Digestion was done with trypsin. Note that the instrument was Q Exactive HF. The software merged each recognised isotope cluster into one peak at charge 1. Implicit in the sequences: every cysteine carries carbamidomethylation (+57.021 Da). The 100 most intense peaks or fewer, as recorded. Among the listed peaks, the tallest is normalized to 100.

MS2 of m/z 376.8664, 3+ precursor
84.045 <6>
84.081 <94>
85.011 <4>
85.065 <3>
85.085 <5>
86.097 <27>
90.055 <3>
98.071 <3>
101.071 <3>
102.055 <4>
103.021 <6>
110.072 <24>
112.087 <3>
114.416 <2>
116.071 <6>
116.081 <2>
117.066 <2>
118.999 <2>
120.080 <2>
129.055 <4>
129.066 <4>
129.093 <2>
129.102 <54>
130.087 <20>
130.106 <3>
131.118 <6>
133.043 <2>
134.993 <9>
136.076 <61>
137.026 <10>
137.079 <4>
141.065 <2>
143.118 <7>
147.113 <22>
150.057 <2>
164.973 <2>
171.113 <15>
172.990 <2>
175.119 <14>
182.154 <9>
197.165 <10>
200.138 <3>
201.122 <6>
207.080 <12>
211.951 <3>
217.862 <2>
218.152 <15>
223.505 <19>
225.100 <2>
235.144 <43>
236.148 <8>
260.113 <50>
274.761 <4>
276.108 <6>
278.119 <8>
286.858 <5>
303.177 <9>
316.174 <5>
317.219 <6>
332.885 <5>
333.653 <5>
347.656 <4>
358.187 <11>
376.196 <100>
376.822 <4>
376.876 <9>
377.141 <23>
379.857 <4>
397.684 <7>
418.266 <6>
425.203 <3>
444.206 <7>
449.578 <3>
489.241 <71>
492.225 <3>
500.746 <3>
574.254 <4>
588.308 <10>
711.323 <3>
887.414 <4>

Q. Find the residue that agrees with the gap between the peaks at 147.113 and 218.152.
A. The interval measures 71.039 and matches alanine (A), residue mass 71.037.

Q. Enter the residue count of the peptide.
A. 10 residues in total.

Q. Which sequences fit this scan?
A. KLCDGHTVAK
P(correct): 99%

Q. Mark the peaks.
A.
imm(K-NH3)	84.081
imm(K-NH3) M+1	85.085
imm(L/I)	86.097
imm(H)	110.072
y1-H2O	129.102
y1-NH3	130.087
y1-H2O M+1	130.106
imm(C(cam))	133.043
y1	147.113
y2-H2O	200.138
y2-NH3	201.122
y2	218.152
y3	317.219
b6-NH3++	347.656
b7-H2O++	397.684
y4	418.266
y8++	444.206
y9++	500.746
b6	711.323
y8	887.414